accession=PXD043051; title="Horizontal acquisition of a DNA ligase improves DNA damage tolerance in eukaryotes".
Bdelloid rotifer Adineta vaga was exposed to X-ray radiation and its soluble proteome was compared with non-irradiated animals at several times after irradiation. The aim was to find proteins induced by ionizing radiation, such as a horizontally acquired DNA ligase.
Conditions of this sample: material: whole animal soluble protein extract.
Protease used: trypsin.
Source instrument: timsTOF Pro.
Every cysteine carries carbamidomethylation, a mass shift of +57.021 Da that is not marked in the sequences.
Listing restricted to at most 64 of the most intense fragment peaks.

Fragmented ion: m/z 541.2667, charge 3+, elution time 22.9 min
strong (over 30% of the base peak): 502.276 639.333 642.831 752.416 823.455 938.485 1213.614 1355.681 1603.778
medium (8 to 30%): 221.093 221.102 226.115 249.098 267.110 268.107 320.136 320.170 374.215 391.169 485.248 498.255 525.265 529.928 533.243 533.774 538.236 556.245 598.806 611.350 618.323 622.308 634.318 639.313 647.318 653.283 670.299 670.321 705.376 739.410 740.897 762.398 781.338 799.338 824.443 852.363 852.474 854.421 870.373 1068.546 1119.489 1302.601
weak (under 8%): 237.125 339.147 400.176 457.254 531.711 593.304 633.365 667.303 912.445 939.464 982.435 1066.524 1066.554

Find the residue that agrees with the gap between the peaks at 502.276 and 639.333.
Subtraction gives 137.057, which matches the residue mass of histidine (H) (137.059).

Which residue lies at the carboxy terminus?
Residue: arginine (R).

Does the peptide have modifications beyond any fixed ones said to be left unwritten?
No reportable modification.

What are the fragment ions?
374.215 (y3 +AQR) | 502.276 (y4 +Q) | 639.333 (y5 +H) | 320.170 (y5(2+)) | 752.416 (y6 +I) | 823.455 (y7 +A) | 938.485 (y8 +D) | 533.774 (y9(2+) +Q) | 1213.614 (y10 +F) | 642.831 (y11(2+) +A) | 1355.681 (y12 +A) | 498.255 (y13(3+) +H) | 267.110 (b2 +EH) | 556.245 (b5 +AAF) | 799.338 (b7 +QD) | 400.176 (b7(2+)) | 870.373 (b8 +A) | 485.248 (y4-17) | 622.308 (y5-17) | 525.265 (y9-17(2+)) | 634.318 (y11-17(2+)) | 249.098 (b2-18) | 320.136 (b3-18) | 391.169 (b4-18) | 538.236 (b5-18) | 781.338 (b7-18) | 852.363 (b8-18) | 1302.601 (b12-17)

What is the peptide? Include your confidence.
EHAAFQDAIHQAQR
P(correct): 0.99